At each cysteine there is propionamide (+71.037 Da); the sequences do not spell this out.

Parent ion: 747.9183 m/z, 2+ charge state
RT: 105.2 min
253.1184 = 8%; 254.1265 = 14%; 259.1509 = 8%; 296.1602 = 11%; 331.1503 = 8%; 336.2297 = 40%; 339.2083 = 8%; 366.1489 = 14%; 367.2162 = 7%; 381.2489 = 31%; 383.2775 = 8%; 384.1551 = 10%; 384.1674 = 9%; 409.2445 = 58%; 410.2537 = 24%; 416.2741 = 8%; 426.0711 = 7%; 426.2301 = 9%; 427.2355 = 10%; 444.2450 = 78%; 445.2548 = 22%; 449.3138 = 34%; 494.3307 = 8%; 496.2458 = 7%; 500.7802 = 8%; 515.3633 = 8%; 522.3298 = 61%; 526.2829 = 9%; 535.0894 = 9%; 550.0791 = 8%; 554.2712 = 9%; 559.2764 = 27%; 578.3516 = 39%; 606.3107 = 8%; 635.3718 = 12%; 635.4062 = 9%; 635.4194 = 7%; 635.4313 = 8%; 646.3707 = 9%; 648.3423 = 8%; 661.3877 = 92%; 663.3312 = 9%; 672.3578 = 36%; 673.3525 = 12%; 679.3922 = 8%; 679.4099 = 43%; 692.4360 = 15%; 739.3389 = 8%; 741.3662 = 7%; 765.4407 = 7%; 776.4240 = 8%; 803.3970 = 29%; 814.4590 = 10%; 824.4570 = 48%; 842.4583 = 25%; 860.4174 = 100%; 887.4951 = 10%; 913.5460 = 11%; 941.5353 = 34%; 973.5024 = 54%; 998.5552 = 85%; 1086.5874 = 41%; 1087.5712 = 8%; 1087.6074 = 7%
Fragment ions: 444.25 = y4; 559.28 = y5 +D; 672.36 = y6 +L; 803.40 = y7 +M; 860.42 = y8 +G; 973.50 = y9 +L; 1086.59 = y10 +L; 296.16 = b3 +[Glu->pyro-Glu]-ELA; 409.24 = b4 +I; 522.33 = b5 +L; 635.41 = b6 +L; 692.44 = b7 +G; 426.23 = y4-18; 381.25 = a4; 494.33 = a5
Peptide candidates:
#1 [Glu->pyro-Glu]-ELAILLGMLDPAEK (75%)
#2 other (25%)

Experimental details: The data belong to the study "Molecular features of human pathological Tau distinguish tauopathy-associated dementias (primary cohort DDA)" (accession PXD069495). The sample analysed here came from Homo sapiens. Recorded for this sample: material: cerebral cortex; clinical group: chronic traumatic encephalopathy; extract: sarkosyl-insoluble fraction. Enzyme: trypsin. The data come from timsTOF Pro.